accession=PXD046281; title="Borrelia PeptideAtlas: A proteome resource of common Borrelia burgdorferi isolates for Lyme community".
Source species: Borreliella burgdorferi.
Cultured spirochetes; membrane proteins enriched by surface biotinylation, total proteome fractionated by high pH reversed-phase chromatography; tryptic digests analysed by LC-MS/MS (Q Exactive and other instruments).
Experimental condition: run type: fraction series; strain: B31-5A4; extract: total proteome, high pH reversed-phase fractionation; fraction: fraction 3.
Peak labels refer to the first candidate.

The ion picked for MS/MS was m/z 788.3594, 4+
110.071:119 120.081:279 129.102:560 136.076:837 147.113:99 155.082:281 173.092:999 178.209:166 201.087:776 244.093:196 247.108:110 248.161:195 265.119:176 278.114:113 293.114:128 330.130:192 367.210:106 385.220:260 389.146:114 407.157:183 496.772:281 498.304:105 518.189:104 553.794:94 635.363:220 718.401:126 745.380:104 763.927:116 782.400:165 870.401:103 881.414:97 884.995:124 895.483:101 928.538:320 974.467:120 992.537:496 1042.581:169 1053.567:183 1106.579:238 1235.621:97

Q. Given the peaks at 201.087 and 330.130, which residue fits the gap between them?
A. A gap of 129.043 fits glutamate (E), residue mass 129.043.

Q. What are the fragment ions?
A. 147.113 is y1 +K | 248.161 is y2 +T | 385.220 is y3 +H | 498.304 is y4 +I | 635.363 is y5 +H | 782.400 is y6 +M(ox) | 895.483 is y7 +L | 992.537 is y8 +P | 496.772 is y8(2+) | 1106.579 is y9 +N | 553.794 is y9(2+) | 1235.621 is y10 +E | 881.414 is y14(2+) | 201.087 is b2 +AE | 330.130 is b3 +E | 129.102 is y1-H2O | 367.210 is y3-H2O | 718.401 is y6-CH4SO | 928.538 is y8-CH4SO | 1042.581 is y9-CH4SO | 173.092 is a2 | 244.093 is int(NE) | 265.119 is int(EY-CO) | 278.114 is int(YN) | 293.114 is int(EY) | 389.146 is int(EYN-H2O) | 407.157 is int(EYN) | 745.380 is int(PLM(ox)HIH) | 110.071 is immonium H | 120.081 is immonium F | 136.076 is immonium Y

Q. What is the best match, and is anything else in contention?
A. AEEYNEFYKNTTFDYENPLM(ox)HIHTK
Est. probability: 0.99
Other possibilities: -